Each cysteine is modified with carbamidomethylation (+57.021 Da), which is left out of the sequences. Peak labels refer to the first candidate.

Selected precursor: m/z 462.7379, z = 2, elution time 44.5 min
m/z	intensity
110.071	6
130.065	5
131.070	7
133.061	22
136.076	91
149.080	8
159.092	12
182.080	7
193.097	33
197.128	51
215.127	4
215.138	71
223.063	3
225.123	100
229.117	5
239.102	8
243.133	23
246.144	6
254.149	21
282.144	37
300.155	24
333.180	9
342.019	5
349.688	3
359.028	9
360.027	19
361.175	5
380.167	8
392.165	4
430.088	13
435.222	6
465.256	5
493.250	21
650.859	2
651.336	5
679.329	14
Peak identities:
133.061	y1 +N
246.144	y2 +L
380.167	b4
493.250	b5 +L
679.329	b6 +W
229.117	y2-NH3
465.256	a5
651.336	a6
110.071	imm H
159.092	imm W
Leading candidate: HGNALWLN (prob. 75%)

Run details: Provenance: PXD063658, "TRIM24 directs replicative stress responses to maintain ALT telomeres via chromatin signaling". This sample is of Homo sapiens origin. The study develops BLOCK-ID, a proximity-biotinylation proteomic method to identify proteins at stressed replication forks, and uses BioID of TRIM24 to study its role in ALT telomere maintenance in human cells. Biotinylated proteins are captured on streptavidin beads and identified by LC-MS/MS. The protease here was trypsin. Precursors were fragmented using HCD; instrument: Orbitrap Fusion Lumos.